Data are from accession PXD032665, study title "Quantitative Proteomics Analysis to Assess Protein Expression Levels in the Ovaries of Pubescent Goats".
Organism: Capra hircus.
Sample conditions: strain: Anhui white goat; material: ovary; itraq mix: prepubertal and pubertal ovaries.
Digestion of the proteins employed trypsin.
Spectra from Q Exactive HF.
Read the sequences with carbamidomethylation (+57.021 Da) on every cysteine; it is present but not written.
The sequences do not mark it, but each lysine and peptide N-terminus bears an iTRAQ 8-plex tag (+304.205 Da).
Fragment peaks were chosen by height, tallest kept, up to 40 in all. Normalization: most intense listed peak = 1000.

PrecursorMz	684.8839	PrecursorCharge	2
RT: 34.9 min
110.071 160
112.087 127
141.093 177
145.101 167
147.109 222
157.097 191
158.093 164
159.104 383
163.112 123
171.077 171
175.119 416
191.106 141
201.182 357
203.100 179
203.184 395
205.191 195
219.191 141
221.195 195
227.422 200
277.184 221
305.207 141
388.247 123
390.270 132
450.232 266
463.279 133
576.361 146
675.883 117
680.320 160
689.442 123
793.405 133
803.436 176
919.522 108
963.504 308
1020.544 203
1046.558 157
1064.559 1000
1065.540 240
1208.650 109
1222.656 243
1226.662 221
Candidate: TGLLTETSSR
Probability: 0.99
Modified residues: only the fixed ones
Elemental formula: C50[13C]7H101N16[15N]O21
Intensity explained: 26%
Measured neutral mass: 1367.753 Da
Annotation:
- y1, 175.119
- y9, 963.504
- y4, 450.232
- y1-NH3, 158.093
- y6, 680.320
- b3, 576.361
- b2, 463.279
- y7, 793.405
- immonium R-NH3, 112.087
- b4, 689.442
- p-H2O++, 675.883
- b6, 919.522